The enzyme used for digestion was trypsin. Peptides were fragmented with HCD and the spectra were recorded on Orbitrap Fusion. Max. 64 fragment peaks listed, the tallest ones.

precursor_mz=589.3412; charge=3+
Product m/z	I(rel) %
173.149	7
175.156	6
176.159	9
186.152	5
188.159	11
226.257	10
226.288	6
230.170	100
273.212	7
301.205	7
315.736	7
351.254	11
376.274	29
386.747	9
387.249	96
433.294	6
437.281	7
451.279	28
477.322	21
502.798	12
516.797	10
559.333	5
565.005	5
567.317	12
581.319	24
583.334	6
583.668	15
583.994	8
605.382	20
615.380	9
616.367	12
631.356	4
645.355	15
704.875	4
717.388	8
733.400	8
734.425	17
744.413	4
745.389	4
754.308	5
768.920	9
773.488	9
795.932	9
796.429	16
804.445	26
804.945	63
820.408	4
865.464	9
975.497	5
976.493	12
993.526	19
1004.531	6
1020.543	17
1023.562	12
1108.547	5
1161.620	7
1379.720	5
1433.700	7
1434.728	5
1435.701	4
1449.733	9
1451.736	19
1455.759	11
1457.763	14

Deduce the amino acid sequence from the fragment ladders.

Precursor record: m/z 589.3412 | charge 3+ | neutral mass 1765.002 Da.

y series | from C-terminus | start H2O + H+ (19.018):
y1 376.274: +357.256 = K(+229.16)
y2 477.322: +101.048 = T
y3 605.382: +128.060 = Q
y4 734.425: +129.043 = E
y5 865.464: +131.039 = M
y6 993.526: +128.062 = Q
y7 1108.547: +115.021 = D
From: last y ion; to: whole peptide (MH+); difference: 657.46 = maybe A + K(+229.16), after taking off the terminal +229.16; order not shown

b ladder from the N-terminus, baseline proton = 1.007:
b1 301.205: +300.198 = A with the terminal +229.16
b3 773.488: +472.283 = maybe D + K(+229.16); order not shown
b? 1161.620: +388.132 = an unresolved gap
From the last b ion to the whole peptide (MH+, less water): 586.38 = an unresolved gap

From b 301.205, y 1108.547 and the neutral mass: 357.26 = K(+229.16)

Calculated mass 1765.001 Da; matched peptide [+229.1629]-AK[+229.1629]DQMEQTK[+229.1629].

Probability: 0.99
Fragment ions: {"376.27": "y1", "477.32": "y2", "605.38": "y3", "734.43": "y4", "865.46": "y5", "993.53": "y6", "1108.55": "y7", "733.40": "y8++", "301.21": "b1", "773.49": "b3", "387.25": "b3++", "451.28": "b4++", "516.80": "b5++", "1161.62": "b6", "581.32": "b6++", "645.36": "b7++", "717.39": "y4-NH3", "976.49": "y6-NH3", "273.21": "a1", "583.33": "prec-H2O+++", "583.67": "prec-NH3+++", "230.17": "tag ion"}